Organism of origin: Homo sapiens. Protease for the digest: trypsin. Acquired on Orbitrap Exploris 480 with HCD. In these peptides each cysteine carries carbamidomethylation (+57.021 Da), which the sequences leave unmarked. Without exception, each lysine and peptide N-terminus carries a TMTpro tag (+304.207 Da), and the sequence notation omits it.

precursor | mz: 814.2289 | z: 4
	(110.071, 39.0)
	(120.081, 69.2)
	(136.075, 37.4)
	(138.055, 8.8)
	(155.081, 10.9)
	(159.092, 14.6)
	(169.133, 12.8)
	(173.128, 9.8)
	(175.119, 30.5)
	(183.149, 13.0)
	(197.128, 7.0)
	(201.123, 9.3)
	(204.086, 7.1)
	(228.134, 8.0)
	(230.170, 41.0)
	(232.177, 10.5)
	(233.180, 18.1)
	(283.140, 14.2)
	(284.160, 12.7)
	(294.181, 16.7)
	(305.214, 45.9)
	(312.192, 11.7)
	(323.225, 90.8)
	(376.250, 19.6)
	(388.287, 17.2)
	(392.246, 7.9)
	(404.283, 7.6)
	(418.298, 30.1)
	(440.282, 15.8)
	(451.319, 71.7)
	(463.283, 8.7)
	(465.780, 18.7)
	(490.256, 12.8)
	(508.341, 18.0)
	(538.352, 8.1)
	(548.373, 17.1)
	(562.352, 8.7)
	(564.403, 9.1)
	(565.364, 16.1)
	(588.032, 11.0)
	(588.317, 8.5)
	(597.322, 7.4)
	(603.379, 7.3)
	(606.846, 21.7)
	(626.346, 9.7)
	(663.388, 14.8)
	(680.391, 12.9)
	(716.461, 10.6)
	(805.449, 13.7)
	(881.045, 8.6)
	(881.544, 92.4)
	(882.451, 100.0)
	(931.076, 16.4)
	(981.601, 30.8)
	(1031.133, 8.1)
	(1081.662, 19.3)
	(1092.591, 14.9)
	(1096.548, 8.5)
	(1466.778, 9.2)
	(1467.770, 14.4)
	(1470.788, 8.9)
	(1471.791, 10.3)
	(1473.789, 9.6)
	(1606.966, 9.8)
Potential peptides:
#1 LFDSDPITVTVPVEVSRKNPK (near certain)
Molecular formula: C129[13C]21H248N30[15N]6O42
Intensity explained: 45%
Bond coverage: 11 of 20
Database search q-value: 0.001
Protein match: Clusterin (CLU, P10909)
Interpreted peaks:
y(1)	451.319
y(2)	548.373
y(10)^2	881.544
y(10)^3	588.032
y(11)^2	931.076
y(12)^2	981.601
y(13)^2	1031.133
y(14)^2	1081.662
b(1)	418.298
b(2)	565.364
b(3)	680.391
b(5)	882.451
b(7)	1092.591
int(PIT-H2O)	294.181
int(PIT)	312.192
immonium F	120.081
whole tag	305.214